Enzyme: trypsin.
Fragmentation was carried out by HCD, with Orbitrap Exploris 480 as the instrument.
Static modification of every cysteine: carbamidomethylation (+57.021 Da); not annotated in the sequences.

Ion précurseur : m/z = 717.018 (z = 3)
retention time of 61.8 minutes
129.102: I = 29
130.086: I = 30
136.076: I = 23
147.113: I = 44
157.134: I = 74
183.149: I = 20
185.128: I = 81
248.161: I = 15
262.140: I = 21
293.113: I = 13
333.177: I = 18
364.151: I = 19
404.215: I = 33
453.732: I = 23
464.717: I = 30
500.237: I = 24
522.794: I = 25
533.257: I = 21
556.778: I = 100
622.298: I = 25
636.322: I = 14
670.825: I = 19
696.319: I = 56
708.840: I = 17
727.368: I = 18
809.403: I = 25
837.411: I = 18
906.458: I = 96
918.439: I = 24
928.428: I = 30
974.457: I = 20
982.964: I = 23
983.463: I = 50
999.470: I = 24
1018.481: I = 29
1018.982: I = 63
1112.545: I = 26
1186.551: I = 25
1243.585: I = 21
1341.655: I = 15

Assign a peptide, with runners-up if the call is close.
LAEYIRHNDMPIYEAADK
How sure: very high
Other candidates: n/a

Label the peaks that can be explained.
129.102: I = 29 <y1-H2O>
130.086: I = 30 <y1-NH3>
136.076: I = 23 <immonium Y>
147.113: I = 44 <y1>
157.134: I = 74 <a2>
183.149: I = 20 <?>
185.128: I = 81 <b2>
248.161: I = 15 <?>
262.140: I = 21 <y2>
293.113: I = 13 <EY internal>
333.177: I = 18 <y3>
364.151: I = 19 <AEY internal>
404.215: I = 33 <y4>
453.732: I = 23 <y8++>
464.717: I = 30 <?>
500.237: I = 24 <?>
522.794: I = 25 <?>
533.257: I = 21 <y5>
556.778: I = 100 <b9++>
622.298: I = 25 <b10++>
636.322: I = 14 <?>
670.825: I = 19 <b11++>
696.319: I = 56 <y6>
708.840: I = 17 <?>
727.368: I = 18 <b12++>
809.403: I = 25 <y7>
837.411: I = 18 <?>
906.458: I = 96 <y8>
918.439: I = 24 <y15++>
928.428: I = 30 <?>
974.457: I = 20 <y16-NH3++>
982.964: I = 23 <y16++>
983.463: I = 50 <y16++ isotope>
999.470: I = 24 <?>
1018.481: I = 29 <y17++>
1018.982: I = 63 <y17++ isotope>
1112.545: I = 26 <b9>
1186.551: I = 25 <?>
1243.585: I = 21 <b10>
1341.655: I = 15 <?>

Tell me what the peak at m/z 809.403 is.
m/z 809.403 is y7: the last 7 residues (IYEAADK), charge 1+.